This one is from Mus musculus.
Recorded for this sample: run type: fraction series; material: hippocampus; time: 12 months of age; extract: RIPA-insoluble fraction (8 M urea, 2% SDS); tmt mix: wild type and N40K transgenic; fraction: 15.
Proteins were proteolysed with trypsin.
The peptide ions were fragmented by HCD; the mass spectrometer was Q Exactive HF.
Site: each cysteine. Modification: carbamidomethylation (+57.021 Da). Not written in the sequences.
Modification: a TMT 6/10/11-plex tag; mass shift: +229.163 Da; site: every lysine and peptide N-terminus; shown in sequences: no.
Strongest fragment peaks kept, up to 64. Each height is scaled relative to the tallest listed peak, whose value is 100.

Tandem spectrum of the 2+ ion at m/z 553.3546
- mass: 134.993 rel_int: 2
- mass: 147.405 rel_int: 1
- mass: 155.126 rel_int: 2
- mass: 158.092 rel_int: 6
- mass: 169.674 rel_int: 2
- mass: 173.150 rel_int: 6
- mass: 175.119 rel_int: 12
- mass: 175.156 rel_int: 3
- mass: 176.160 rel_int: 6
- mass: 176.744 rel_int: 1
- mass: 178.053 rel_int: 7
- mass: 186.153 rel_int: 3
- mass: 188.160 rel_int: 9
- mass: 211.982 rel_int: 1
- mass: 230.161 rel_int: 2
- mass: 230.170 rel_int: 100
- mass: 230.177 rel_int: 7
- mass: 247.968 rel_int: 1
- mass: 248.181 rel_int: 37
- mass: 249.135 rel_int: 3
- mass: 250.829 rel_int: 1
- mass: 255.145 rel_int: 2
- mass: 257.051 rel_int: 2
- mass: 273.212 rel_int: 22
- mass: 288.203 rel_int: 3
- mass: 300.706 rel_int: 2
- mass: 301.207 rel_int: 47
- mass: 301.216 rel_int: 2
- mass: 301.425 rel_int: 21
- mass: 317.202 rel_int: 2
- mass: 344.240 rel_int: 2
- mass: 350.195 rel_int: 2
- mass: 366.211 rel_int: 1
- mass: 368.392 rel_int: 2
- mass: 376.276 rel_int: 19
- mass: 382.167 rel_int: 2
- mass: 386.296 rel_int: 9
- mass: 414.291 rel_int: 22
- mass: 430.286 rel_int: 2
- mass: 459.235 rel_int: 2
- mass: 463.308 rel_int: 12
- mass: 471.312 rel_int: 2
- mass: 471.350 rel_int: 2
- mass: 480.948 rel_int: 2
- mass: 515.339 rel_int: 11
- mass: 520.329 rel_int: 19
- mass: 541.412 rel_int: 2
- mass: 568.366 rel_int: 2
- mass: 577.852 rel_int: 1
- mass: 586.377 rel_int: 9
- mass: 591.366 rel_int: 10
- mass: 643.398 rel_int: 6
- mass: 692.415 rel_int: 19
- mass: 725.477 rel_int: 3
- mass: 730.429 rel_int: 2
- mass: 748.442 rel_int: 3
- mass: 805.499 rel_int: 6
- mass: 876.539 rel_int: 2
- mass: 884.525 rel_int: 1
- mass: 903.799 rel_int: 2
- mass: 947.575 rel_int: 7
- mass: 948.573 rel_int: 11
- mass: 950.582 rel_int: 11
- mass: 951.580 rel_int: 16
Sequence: AITAGSK
Certainty: 0.99
Mods: only the fixed ones
Molecular formula: C43[13C]8H90N10[15N]2O14
Theoretical neutral mass: 1104.6909 Da
Share of listed intensity explained: 59%
Cleavages seen: 6 of 6
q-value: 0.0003
From protein: Endonuclease G, mitochondrial (Endog, O08600)
Residues: 288-294
Species: Mus musculus
Stretches of unproven order: none
Annotation:
- 230.170: cleaved tag
- 301.207: b1
- 414.291: b2
- 273.212: a1
- 520.329: y3
- 376.276: y1
- 692.415: y5
- 463.308: y2
- 515.339: b3
- 591.366: y4
- 386.296: a2
- 586.377: b4
- 805.499: y6
- 643.398: b5
- 568.366: b4-H2O
- 730.429: b6